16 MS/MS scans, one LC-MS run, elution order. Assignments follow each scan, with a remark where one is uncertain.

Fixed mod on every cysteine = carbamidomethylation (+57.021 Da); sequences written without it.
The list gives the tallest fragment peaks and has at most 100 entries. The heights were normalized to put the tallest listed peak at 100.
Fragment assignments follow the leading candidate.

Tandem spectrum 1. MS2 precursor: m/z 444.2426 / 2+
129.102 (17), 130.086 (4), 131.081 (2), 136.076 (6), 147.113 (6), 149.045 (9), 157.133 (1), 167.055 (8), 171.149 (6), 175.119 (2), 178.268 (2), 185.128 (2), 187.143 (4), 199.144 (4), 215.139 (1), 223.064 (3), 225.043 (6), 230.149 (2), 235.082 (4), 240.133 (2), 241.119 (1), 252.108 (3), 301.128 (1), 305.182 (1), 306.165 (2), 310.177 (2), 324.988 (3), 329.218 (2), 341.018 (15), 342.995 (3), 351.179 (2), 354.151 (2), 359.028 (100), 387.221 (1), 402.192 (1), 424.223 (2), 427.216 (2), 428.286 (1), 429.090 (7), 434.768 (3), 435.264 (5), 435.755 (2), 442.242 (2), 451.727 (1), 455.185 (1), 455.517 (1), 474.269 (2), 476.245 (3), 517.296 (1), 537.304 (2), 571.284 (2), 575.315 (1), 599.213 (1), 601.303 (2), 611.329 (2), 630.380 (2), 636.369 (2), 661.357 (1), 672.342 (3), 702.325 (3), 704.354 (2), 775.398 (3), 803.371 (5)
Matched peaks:
  129.102 y1-H2O
  130.086 y1-NH3
  136.076 Imm-Y
  147.113 y1
  235.082 b2-NH3
  252.108 b2
  310.177 y2
  351.179 b3
  387.221 y6^2
  424.223 y3
  537.304 y4
  636.369 y5
First choice: NHVLNYK
Estimated probability: 90%
Precursor mass error: +5.1 ppm | Taxon: Mus musculus
Probably mixed in: TKVVVTMEHSAK [z=3] - b2 230.149, y3 305.182, b3 329.218, b4 428.286, y4 442.242, y5 571.284, y6 702.325, y7 803.371

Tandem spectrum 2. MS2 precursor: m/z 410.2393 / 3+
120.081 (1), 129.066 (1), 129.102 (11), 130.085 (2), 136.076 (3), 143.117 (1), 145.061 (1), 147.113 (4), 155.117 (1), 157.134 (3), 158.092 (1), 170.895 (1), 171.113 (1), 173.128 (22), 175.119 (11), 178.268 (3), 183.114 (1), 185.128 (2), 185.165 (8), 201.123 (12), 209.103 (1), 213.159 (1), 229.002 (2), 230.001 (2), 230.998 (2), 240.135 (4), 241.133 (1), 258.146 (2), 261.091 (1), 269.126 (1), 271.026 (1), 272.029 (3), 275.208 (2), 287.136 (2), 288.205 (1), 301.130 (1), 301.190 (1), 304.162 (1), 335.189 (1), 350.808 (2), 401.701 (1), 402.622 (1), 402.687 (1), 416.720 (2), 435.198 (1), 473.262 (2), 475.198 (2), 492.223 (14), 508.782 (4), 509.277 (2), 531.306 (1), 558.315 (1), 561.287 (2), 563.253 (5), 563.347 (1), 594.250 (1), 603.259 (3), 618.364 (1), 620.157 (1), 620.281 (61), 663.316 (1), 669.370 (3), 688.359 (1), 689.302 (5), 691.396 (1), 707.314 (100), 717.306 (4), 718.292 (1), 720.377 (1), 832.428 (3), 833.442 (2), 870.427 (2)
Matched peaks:
  129.102 y1-H2O
  130.085 y1-NH3
  136.076 Imm-Y
  147.113 y1
  185.165 a2
  213.159 b2
  258.146 y4-NH3^2
  275.208 y2
  335.189 y5^2
  416.720 y6^2
  473.262 y7^2
  508.782 y8^2
  558.315 y9^2
  669.370 y5
  832.428 y6
First choice: LVALYHQEKK
Estimated probability: 90%
Precursor mass error: -1.2 ppm | Taxon: Mus musculus

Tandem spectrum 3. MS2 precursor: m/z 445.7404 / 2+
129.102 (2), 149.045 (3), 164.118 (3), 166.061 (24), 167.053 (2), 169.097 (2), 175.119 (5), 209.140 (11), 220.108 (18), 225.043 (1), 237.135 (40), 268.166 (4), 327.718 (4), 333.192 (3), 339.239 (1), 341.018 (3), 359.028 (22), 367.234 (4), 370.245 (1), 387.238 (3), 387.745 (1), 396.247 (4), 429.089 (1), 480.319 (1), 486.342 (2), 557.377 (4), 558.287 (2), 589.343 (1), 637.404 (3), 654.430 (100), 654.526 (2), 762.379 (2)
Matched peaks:
  129.102 y1-H2O
  169.097 b2-NH3
  333.192 y2
  558.287 b6
  762.379 y7
First choice: KGISGDWK
Estimated probability: 80%
Also possible: KGTVGDWK [10%]
The evidence is split between these peptides.

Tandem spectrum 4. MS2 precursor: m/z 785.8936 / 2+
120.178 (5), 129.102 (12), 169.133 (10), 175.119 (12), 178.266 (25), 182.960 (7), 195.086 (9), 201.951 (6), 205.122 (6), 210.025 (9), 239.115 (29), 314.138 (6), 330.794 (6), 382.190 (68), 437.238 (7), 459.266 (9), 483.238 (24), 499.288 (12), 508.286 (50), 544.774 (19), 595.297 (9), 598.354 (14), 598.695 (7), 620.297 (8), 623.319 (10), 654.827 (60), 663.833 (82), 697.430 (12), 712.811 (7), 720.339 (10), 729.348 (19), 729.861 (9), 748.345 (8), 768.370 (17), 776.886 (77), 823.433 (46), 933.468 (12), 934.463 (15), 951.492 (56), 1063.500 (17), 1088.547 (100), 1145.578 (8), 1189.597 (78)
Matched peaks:
  175.119 y1
  239.115 internal HT
  382.190 b3
  483.238 b4
  508.286 y4
  544.774 y9^2
  595.297 y10^2
  620.297 b5
  623.319 y5
  654.827 y11-H2O^2
  663.833 y11^2
  720.339 y12-H2O^2
  729.348 y12^2
  748.345 b6
  776.886 prec-H2O^2
  823.433 y7
  933.468 y8-H2O
  934.463 y8-NH3
  951.492 y8
  1063.500 b9
  1088.547 y9
  1189.597 y10
First choice: LMHTHQTVDFVSR
Estimated probability: 99%
Precursor mass error: +0.3 ppm | Taxon: Mus musculus

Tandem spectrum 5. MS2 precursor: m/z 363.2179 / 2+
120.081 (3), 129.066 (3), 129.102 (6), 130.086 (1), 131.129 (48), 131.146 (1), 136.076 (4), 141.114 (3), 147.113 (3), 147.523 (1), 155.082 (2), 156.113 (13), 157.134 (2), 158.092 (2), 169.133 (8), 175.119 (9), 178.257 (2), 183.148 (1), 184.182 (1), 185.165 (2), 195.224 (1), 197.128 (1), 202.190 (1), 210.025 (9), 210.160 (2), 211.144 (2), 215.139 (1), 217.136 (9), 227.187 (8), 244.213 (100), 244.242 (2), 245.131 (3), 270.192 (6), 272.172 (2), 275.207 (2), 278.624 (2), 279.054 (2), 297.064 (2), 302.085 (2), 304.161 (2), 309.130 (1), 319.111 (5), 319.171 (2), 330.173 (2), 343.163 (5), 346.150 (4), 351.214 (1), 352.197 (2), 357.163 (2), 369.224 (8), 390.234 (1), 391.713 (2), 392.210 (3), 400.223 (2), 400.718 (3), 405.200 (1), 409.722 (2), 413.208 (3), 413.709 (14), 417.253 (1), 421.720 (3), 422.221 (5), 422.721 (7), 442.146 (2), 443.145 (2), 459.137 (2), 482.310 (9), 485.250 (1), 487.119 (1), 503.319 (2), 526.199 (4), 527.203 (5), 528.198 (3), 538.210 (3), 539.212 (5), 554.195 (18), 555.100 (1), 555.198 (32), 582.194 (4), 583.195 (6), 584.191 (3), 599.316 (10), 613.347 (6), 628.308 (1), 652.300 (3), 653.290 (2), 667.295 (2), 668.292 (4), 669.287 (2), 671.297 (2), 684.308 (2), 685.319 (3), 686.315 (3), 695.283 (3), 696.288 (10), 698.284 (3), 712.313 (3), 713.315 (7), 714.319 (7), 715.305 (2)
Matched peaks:
  129.102 a2
  158.092 y1-NH3
  175.119 y1
  272.172 y2
  351.214 y3-H2O
  352.197 y3-NH3
  369.224 y3
  482.310 y4
First choice: GVSLPPR
Estimated probability: 90%
Precursor mass error: -2.7 ppm | Taxon: Mus musculus

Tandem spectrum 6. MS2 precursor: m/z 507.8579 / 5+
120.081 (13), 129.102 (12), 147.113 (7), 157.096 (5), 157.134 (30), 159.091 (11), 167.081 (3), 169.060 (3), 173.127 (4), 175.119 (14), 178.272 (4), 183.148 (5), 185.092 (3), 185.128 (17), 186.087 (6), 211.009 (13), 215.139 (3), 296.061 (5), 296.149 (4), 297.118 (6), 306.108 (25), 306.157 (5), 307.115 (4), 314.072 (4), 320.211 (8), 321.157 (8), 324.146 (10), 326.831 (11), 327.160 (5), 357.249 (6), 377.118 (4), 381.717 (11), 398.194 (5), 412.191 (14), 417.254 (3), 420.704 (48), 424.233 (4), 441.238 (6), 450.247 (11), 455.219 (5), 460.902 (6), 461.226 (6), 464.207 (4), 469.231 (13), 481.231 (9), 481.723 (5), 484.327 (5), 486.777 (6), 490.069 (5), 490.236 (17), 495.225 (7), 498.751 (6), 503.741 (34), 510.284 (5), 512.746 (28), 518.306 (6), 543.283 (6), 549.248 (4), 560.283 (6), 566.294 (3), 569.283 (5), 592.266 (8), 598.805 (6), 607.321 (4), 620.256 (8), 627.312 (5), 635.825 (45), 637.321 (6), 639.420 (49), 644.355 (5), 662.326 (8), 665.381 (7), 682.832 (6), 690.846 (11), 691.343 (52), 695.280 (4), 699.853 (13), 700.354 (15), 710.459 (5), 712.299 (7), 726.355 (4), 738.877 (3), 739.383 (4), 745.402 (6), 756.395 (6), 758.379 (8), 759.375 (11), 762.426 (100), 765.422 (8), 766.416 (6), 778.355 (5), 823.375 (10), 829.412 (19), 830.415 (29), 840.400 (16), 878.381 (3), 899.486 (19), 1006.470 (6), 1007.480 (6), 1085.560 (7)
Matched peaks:
  120.081 Imm-F
  157.096 internal PS-CO
  159.091 Imm-W
  167.081 internal PS-H2O
  175.119 y1
  185.092 internal PS
  186.087 internal QG
  296.149 internal WH-CO
  324.146 internal WH
  381.717 y6^2
  412.191 b7-NH3^2
  417.254 y3
  420.704 b7^2
  441.238 y7-H2O^2
  450.247 y7^2
  469.231 b8^2
  503.741 b9-H2O^2
  510.284 b4
  512.746 b9^2
  518.306 y4
  543.283 y8^2
  560.283 b10-H2O^2
  569.283 b10^2
  598.805 y9-NH3^2
  607.321 y9^2
  627.312 y10-NH3^2
  635.825 y10^2
  665.381 y5
  690.846 y11-H2O^2
  691.343 y11-NH3^2
  699.853 y11^2
  700.354 y11^2+i
  726.355 b6
  745.402 y6-NH3
  756.395 y12^2
  762.426 y6
  823.375 b7-NH3
  840.400 b7
  899.486 y7
  1006.470 b9-H2O
  1007.480 b9-H2O+i
  1085.560 y8
First choice: KPFHTDNPSIQGQWHPFTNKR
Estimated probability: 99%
Precursor mass error: -1.4 ppm | Taxon: Mus musculus

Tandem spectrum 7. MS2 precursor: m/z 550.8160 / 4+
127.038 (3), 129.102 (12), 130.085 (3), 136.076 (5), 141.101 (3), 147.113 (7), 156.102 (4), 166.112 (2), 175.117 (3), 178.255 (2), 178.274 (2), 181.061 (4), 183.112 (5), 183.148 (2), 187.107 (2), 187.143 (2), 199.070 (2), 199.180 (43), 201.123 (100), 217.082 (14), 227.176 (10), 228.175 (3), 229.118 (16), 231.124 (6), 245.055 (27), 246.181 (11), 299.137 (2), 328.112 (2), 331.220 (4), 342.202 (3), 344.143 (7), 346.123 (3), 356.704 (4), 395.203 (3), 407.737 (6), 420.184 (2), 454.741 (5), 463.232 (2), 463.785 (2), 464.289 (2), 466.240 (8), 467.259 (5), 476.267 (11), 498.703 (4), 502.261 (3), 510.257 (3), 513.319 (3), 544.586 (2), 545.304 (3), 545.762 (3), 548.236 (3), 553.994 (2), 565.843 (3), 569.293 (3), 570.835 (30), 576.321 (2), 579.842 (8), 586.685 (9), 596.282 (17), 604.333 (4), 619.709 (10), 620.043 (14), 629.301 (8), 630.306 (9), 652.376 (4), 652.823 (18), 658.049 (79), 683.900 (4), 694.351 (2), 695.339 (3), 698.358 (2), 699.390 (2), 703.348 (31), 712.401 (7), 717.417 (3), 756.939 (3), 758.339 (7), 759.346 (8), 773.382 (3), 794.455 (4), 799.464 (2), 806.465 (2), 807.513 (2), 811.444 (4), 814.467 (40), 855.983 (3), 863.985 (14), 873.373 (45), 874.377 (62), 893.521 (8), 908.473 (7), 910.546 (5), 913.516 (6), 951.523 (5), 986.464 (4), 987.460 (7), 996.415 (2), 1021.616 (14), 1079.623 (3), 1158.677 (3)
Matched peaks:
  129.102 y1-H2O
  130.085 y1-NH3
  147.113 y1
  201.123 a2
  229.118 b2
  246.181 y2
  344.143 b3
  407.737 y7^2
  467.259 y8-H2O^2
  476.267 y8^2
  569.293 internal PLTQE
  586.685 y15^3
  604.333 y5
  619.709 y16^3
  620.043 y16^3+i
  658.049 y17^3
  717.417 y6
  814.467 y7
  913.516 b16^2
  951.523 y8
  1079.623 y9
First choice: DIDVVRPNIVKHPLTQEVK
Estimated probability: 99%
Precursor mass error: -1.2 ppm | Taxon: Mus musculus
Probably mixed in: LIDEYAYGR [z=2] - y1 175.117, b2 227.176, b3 342.202, y3 395.203, y4 466.240, y5 629.301, y7 873.373, y8 986.464

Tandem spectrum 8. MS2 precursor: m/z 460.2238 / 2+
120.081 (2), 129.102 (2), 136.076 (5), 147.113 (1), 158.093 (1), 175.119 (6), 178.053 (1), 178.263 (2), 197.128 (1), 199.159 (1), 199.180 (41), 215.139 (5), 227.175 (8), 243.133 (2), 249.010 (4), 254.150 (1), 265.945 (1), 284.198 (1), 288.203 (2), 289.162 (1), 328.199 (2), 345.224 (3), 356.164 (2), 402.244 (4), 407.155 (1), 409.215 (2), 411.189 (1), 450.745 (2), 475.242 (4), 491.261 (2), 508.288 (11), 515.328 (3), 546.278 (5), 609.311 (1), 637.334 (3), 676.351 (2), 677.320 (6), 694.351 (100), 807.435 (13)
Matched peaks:
  158.093 y1-NH3
  175.119 y1
  215.139 a2
  243.133 b2
  289.162 y2
  356.164 b3-H2O
  475.242 y3
  546.278 y4
  677.320 y5
First choice: ELMAWNR
Estimated probability: 90%
Precursor mass error: -5.6 ppm | Taxon: Mus musculus
Probably mixed in: LIGEYGLR [z=2] - b2 227.175, b3 284.198, y2 288.203, y3 345.224, y4 508.288, y5 637.334, y6 694.351, y7 807.435

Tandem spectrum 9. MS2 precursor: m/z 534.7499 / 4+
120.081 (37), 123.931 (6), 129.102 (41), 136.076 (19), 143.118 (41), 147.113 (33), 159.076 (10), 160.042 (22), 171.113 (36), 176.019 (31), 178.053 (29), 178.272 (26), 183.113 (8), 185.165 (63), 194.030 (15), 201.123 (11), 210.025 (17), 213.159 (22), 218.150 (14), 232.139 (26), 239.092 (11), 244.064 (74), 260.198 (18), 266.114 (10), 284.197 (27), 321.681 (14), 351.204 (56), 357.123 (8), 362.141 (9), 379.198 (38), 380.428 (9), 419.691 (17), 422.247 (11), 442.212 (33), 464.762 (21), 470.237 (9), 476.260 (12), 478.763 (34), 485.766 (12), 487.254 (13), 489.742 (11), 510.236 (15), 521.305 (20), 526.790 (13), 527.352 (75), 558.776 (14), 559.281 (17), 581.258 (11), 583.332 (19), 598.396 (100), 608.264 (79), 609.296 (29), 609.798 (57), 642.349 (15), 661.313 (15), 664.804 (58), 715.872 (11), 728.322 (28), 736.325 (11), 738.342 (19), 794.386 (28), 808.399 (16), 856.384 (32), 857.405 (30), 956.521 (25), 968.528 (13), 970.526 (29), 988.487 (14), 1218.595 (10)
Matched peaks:
  120.081 Imm-F
  136.076 Imm-Y
  232.139 y2
  487.254 b5
  510.236 y4
  608.264 y9^2
  661.313 b7
  664.804 y10^2
  736.325 y6
  738.342 y11^2
  808.399 b8
First choice: KETGASSFLCRYPEYDGR
Estimated probability: 90%
Precursor mass error: -1.7 ppm

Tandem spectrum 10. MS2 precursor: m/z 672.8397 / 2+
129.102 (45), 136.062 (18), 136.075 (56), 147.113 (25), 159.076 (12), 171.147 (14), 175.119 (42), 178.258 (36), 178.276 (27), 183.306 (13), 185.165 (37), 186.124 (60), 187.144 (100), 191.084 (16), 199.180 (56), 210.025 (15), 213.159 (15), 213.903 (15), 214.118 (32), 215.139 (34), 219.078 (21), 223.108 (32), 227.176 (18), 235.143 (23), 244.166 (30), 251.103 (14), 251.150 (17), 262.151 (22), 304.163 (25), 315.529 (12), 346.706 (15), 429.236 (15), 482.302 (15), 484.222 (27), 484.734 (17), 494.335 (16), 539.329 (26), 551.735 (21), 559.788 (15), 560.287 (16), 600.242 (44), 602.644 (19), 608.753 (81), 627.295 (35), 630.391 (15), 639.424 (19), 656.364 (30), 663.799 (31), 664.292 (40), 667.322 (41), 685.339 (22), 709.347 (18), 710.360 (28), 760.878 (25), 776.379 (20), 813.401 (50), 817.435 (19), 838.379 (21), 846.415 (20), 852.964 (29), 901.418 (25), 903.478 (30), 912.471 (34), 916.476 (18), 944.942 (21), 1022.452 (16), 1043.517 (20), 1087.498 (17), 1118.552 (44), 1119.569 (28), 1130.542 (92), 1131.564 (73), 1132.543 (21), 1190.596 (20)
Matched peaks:
  175.119 y1
  187.144 a2
  215.139 b2
  539.329 y5
  813.401 y7
  912.471 y8
  1043.517 y9
  1130.542 y10
First choice: TISMVNCGPPLR
Estimated probability: 99%
Precursor mass error: -3.1 ppm | Taxon: Mus musculus

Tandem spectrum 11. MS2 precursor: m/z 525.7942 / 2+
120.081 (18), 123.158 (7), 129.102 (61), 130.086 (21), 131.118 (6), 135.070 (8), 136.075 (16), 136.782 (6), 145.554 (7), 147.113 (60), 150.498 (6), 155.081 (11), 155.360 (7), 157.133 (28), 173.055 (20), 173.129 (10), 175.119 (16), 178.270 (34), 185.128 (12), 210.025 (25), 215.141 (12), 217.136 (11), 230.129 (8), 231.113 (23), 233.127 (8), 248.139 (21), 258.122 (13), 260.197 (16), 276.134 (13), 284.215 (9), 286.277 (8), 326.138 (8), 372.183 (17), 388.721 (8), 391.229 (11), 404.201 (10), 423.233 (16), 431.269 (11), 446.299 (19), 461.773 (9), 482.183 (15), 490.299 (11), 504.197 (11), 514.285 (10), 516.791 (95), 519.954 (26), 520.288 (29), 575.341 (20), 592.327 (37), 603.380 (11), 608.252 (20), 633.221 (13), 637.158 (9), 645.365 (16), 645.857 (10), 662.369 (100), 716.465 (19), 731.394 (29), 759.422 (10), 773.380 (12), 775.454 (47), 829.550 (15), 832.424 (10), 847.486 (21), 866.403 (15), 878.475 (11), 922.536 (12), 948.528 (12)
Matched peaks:
  120.081 Imm-F
  129.102 y1-H2O
  130.086 y1-NH3
  147.113 y1
  215.141 y4-NH3^2
  248.139 a2
  258.122 b2-H2O
  260.197 y2
  276.134 b2
  446.299 y4
  461.773 y8^2
  516.791 prec-H2O^2
  575.341 y5
  662.369 y6
  773.380 b7-H2O
  775.454 y7
  922.536 y8
First choice: QFLSESVLK
Estimated probability: 99%
Precursor mass error: -1.8 ppm | Taxon: Mus musculus

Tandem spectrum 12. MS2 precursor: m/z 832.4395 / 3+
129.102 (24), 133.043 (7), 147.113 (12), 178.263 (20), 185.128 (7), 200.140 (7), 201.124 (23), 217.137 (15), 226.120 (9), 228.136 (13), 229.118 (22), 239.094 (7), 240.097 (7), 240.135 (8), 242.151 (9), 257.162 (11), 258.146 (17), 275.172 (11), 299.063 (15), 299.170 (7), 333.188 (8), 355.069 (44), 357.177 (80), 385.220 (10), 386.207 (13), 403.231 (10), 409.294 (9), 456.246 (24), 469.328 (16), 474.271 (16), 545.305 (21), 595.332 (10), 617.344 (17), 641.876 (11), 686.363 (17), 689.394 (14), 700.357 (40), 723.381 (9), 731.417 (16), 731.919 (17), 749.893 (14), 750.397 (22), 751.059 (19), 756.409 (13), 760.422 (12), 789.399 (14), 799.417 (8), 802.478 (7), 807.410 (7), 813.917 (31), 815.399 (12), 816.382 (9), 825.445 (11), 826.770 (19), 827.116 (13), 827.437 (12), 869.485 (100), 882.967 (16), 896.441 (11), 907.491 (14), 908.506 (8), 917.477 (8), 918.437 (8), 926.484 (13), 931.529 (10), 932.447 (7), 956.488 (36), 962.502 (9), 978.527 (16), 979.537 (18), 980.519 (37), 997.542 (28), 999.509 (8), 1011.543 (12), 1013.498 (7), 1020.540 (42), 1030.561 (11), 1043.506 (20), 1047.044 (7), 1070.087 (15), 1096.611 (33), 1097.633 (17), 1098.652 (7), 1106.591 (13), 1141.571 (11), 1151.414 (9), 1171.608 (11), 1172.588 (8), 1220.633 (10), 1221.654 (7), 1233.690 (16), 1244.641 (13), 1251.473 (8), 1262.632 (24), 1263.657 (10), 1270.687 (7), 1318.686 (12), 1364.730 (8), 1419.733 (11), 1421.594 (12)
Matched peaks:
  129.102 y1-H2O
  147.113 y1
  200.140 internal QV-CO
  201.124 a2
  226.120 internal QP
  228.136 internal QV
  229.118 b2
  242.151 internal VAA
  257.162 y2-H2O
  258.146 y2-NH3
  275.172 y2
  299.170 internal QVA
  357.177 b3
  385.220 y3-H2O
  386.207 y3-NH3
  403.231 y3
  456.246 b4
  474.271 y4
  545.305 y5
  617.344 y11^2
  700.357 b12^2
  731.417 b6
  749.893 b13^2
  750.397 b13^2+i
  756.409 y20^3
  799.417 y21^3
  813.917 b14^2
  825.445 y15^2
  826.770 prec-NH3^3
  869.485 y8
  882.967 y16^2
  917.477 b8
  926.484 b16^2
  956.488 y17^2
  980.519 y9-NH3
  997.542 y9
  1011.543 b18^2
  1020.540 y18^2
  1030.561 b9
  1047.044 b19^2
  1070.087 y19^2
  1096.611 y10
  1233.690 y11
  1244.641 b11-H2O
  1262.632 b11
  1364.730 y12
First choice: VEQVKFDALTMHVQPQVAAQQK
Estimated probability: 99%
Precursor mass error: -1.4 ppm | Taxon: Mus musculus
Probably mixed in: IAEENGAAFAGGTDLVK [z=2] - b2 185.128, y8 760.422, y9 907.491, y10 978.527, y12 1106.591, y13 1220.633

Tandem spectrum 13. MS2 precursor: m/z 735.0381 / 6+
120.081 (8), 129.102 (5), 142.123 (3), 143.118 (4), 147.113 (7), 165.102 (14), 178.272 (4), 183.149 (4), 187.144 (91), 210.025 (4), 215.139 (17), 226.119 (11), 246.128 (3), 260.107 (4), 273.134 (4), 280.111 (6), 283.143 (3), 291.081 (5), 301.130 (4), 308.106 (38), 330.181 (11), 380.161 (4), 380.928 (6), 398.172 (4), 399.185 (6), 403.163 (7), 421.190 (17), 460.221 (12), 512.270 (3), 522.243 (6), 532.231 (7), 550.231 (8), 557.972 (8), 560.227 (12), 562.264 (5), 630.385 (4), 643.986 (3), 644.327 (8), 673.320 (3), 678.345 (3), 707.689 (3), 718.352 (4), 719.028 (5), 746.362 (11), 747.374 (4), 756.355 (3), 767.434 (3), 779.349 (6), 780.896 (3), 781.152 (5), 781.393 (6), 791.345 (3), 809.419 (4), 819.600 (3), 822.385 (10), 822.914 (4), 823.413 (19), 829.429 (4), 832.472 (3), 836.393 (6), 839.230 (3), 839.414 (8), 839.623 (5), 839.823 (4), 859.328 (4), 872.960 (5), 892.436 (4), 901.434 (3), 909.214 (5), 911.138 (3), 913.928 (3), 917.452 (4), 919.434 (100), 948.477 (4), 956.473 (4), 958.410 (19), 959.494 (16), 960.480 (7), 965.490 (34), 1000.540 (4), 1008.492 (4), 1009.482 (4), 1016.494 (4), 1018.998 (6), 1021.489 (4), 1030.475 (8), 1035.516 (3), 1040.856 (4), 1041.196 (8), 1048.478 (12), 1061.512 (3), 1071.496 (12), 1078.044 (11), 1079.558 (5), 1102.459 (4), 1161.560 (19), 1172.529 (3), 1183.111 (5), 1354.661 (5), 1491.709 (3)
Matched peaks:
  129.102 y1-H2O
  147.113 y1
  187.144 y3^2
  215.139 b2
  399.185 internal PSVD
  512.270 internal PSVDI
  560.227 internal VCYH
  630.385 y5
  643.986 y16^3
  719.028 y18^3
  746.362 y12^2
  756.355 b6-H2O
  767.434 y6
  911.138 y23^3
  956.473 y16-H2O^2
  965.490 y16^2
  1008.492 y25^3
  1040.856 y26^3
  1041.196 y26^3+i
  1078.044 y18^2
  1172.529 b10
  1183.111 y20^2
  1354.661 y11
  1491.709 y12
First choice: TIVCYHPSVDIPYEHTKPIPQPDLLHNNEETHEQILK
Estimated probability: 90%
Precursor mass error: +0.0 ppm | Taxon: Mus musculus

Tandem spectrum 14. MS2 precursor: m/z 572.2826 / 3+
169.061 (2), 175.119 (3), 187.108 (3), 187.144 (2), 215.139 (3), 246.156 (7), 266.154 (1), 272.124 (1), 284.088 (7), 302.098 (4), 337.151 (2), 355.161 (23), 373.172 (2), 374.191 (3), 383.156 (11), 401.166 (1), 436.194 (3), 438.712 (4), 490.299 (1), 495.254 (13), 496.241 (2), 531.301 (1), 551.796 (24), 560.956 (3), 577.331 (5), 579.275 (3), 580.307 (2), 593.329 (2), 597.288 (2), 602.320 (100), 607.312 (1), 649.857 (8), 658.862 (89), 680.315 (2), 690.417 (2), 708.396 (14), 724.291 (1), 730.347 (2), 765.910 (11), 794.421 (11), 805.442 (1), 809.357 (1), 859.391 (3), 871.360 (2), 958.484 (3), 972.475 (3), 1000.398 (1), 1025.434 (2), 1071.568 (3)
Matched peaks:
  175.119 y1
  436.194 b4
  490.299 y4
  577.331 y5
  680.315 b6
  690.417 y6
  805.442 y7
  809.357 b7
  1025.434 b9
First choice: [Acetyl]-ANHAPFETDISTLTR
Estimated probability: 90%
Precursor mass error: -3.6 ppm | Taxon: Mus musculus

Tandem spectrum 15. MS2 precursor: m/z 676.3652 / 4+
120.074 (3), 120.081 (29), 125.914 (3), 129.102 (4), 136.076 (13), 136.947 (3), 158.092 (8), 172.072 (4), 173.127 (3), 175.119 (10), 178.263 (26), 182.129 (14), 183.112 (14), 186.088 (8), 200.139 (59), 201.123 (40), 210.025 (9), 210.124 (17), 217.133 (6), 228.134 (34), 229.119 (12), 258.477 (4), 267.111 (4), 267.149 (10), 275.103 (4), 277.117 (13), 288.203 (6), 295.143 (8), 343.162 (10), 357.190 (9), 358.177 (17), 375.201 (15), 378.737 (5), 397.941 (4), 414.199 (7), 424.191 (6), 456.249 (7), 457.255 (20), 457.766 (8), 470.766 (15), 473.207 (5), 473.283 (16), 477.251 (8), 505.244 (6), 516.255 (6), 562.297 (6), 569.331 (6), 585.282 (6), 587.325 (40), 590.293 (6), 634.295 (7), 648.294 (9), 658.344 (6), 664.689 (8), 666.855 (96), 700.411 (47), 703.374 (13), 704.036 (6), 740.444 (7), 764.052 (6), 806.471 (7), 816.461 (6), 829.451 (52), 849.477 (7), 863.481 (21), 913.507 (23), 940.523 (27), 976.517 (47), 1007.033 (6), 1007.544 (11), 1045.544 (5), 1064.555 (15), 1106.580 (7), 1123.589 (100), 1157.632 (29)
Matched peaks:
  120.081 Imm-F
  158.092 y1-NH3
  172.072 internal NG
  175.119 y1
  186.088 internal GQ
  200.139 internal LN-CO
  201.123 internal DL-CO
  228.134 internal LN
  229.119 internal DL
  267.149 internal FF-CO
  277.117 internal FE
  288.203 y2
  295.143 internal FF
  343.162 internal DLN
  375.201 internal QVF
  414.199 internal ELNG
  470.766 b9^2
  473.283 y4
  562.297 y9^2
  587.325 y5
  666.855 y11-H2O^2
  700.411 y6
  829.451 y7
  940.523 b9
  976.517 y8
  1123.589 y9
First choice: ALAVSDLNRAGQRQVFFELNGQLR
Estimated probability: 90%
Precursor mass error: -3.5 ppm

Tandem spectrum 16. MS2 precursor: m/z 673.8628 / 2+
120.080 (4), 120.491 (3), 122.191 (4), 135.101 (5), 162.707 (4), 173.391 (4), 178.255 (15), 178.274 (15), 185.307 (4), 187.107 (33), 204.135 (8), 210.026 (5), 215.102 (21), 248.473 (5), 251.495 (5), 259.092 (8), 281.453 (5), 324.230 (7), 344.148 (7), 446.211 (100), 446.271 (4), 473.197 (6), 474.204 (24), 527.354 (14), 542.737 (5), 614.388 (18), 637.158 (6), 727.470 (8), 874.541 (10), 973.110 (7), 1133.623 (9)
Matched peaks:
  120.080 Imm-F
  187.107 a2
  204.135 y2
  215.102 b2
  324.230 internal PLL
  344.148 b3
  473.197 b4
  527.354 y5
  614.388 y6
  727.470 y7
  874.541 y8
First choice: DVEEFLSPLLGK
Estimated probability: 99%
Precursor mass error: -1.4 ppm | Taxon: Mus musculus

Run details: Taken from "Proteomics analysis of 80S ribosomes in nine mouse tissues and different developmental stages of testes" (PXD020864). organism=Mus musculus. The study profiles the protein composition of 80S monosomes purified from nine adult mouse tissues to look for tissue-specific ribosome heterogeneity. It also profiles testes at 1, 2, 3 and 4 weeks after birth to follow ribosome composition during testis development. Digestion was done with trypsin. The instrument was Orbitrap Fusion Lumos, and the fragmentation method was HCD.